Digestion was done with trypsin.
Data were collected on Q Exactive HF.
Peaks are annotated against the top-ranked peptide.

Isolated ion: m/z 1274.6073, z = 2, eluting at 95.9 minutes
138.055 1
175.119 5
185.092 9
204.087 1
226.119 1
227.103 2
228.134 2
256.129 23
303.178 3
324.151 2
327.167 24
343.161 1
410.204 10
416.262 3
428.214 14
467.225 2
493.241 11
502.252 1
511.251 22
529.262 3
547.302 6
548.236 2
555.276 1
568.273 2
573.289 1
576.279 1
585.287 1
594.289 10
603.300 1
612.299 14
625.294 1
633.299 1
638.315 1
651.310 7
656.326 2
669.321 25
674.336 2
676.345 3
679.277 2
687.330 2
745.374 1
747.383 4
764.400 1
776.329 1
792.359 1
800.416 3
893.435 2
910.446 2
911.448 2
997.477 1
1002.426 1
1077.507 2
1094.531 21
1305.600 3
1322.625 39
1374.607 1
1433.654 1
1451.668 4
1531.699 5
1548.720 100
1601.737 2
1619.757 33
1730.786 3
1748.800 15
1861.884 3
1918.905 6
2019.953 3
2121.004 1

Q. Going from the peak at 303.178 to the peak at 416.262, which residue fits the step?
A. The peaks are 113.084 apart, matching leucine or isoleucine (L/I) with residue mass 113.084.

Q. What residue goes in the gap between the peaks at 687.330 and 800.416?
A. The gap comes to 113.086. The residue that fits is leucine or isoleucine (L/I), residue mass 113.084.

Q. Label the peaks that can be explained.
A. y1 +R at 175.119; y2 +Q at 303.178; y3 +L at 416.262; y4 +M at 547.302; y5 +E at 676.345; y6 +A at 747.383; y7 +Y at 910.446; y8 +S at 997.477; y9 +P at 1094.531; y11 +PM at 1322.625; y12 +E at 1451.668; y13 +P at 1548.720; y14 +A at 1619.757; y15 +E at 1748.800; y16 +L at 1861.884; y17 +G at 1918.905; y18 +T at 2019.953; y19 +T at 2121.004; b2 +[Acetyl]-AA at 185.092; b3 +A at 256.129; b4 +A at 327.167; b5 +T at 428.214; b6 +T at 529.262; b8 +TG at 687.330; b9 +L at 800.416; y9-17 at 1077.507; y11-17 at 1305.600; y12-18 at 1433.654; y13-17 at 1531.699; y14-18 at 1601.737; y15-18 at 1730.786; b5-18 at 410.204; b6-18 at 511.251; b7-18 at 612.299; b8-18 at 669.321; b10-18 at 911.448; a3 at 228.134; int PE at 227.103; int PSYAE at 548.236; int PSYAEM at 679.277

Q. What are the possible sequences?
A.
1. [Acetyl]-AAAATTTGLEAPEPMPSYAEMLQR (confidence 99%)

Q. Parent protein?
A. Growth differentiation factor 1 (Cers1, Q1HL14), residues 2 to 25.

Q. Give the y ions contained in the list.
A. y1, y2, y3, y4, y5, y6, y7, y8, y9, y11, y12, y13, y14, y15, y16, y17, y18 and y19.

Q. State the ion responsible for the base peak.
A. m/z 1548.720, ion y13, the last 13 residues (PEPMPSYAEMLQR), charge 1+.

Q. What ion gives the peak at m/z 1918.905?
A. m/z 1918.905 is labelled y17, which refers to the last 17 residues (GLEAPEPMPSYAEMLQR), charge 1+.